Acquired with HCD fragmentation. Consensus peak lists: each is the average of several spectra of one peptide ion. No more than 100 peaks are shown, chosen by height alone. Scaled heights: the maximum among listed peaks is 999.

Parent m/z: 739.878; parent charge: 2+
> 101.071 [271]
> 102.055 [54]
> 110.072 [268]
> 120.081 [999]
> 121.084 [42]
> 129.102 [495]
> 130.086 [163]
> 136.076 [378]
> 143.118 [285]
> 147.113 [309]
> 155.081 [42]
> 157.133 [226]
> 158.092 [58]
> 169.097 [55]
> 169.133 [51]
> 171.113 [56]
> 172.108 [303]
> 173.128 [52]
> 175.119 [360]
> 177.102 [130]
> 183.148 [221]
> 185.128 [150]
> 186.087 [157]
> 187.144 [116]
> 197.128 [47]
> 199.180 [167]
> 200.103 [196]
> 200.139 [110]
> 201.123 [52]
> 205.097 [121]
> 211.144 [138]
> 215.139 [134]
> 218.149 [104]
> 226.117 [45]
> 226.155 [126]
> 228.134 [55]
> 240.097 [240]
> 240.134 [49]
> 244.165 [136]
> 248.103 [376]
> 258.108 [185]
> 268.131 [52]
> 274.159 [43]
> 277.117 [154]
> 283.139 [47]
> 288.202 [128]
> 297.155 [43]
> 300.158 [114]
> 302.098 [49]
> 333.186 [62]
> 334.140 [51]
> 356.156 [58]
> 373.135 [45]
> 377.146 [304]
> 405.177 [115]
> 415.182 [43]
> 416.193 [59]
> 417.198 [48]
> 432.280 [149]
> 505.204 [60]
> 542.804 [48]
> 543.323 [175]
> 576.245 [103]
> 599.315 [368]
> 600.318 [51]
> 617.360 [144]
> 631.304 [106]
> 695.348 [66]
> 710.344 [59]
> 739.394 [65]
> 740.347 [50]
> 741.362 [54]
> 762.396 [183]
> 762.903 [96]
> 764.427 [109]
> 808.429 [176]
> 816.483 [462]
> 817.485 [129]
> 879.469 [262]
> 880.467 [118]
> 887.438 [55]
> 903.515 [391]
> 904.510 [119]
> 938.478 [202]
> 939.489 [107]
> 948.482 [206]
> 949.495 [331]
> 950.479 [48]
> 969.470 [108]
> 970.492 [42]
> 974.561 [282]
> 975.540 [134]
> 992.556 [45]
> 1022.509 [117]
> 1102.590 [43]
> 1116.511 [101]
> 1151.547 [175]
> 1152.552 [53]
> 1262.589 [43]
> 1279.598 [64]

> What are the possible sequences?
[Carbamyl]-GFEQASPSTVTLAK - 99%

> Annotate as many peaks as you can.
imm(Q) at 101.07; imm(E) at 102.06; imm(F) at 120.08; imm(F) 13C at 121.08; y1-H2O at 129.10; y1-NH3 at 130.09; y1 at 147.11; y2-H2O at 200.14; y2-NH3 at 201.12; y2 at 218.15; b2 at 248.10; b3 at 377.15; internal-FEQ at 405.18; y4 at 432.28; b4 at 505.20; y11-H2O^2+ at 542.80; b5 at 576.25; y8 at 816.48; y8 13C at 817.49; y9 at 903.52; y9 13C at 904.51; y10 at 974.56

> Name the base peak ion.
Peak at m/z 120.081, assigned imm(F): the immonium ion of phenylalanine.

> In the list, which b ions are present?
b2, b3, b4 and b5.

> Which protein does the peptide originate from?
Uncharacterized oxidoreductase YhhX (yhhX, P46853), residues 332 to 345.

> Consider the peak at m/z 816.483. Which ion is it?
The peak at m/z 816.483 comes from y8, that is, the last 8 residues (PSTVTLAK), charge 1+.